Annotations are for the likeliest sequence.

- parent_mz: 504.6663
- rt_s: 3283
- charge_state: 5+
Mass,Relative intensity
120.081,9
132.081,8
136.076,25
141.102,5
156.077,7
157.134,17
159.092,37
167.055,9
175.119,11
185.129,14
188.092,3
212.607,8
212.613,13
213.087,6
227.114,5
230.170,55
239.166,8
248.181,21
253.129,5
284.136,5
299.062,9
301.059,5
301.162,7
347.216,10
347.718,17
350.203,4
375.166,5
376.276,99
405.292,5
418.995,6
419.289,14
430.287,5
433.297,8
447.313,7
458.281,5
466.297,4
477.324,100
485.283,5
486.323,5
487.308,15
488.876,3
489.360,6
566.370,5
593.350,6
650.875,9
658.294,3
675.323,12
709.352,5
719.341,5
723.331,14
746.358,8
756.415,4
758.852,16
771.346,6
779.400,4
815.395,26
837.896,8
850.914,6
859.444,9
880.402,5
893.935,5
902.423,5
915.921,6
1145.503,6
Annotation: 136.076 is immonium Y, 157.134 is a2+, 159.092 is immonium W, 185.129 is b2+, 213.087 is PD internal, 230.170 is intact tag, 239.166 is y2++, 301.162 is SGR internal, 375.166 is PYN internal, 376.276 is y1+, 477.324 is y2+, 485.283 is b5+, 709.352 is b13++, 815.395 is b15++, 850.914 is b16++, 859.444 is b8+
Hits:
- IASGRPYNPSMSRPDAWGVTK(+229.16) [90%]
Formula: C108[13C]4H176N31[15N]O32S
Theoretical neutral mass: 2518.2954 Da
Precursor error: -0.1 ppm
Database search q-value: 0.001
Protein match: Betaine--homocysteine S-methyltransferase 1 (Bhmt, O35490)
Protein's organism: Mus musculus
Neutral mass: 2518.295 Da
Order not shown by the fragments: I1-A2, S3-R5, P6-N8, P9-R13, P14-D15, W17-V19

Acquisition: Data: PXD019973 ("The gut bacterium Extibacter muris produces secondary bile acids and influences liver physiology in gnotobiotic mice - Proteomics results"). Source species: Mus musculus. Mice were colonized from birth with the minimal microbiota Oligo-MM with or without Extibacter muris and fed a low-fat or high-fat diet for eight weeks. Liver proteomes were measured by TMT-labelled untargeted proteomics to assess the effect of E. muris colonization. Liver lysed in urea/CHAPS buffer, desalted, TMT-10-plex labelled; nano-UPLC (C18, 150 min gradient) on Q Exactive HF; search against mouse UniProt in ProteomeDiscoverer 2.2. The sample: material: liver. Peptides were produced with trypsin as the protease. Instrument for these spectra: Q Exactive HF.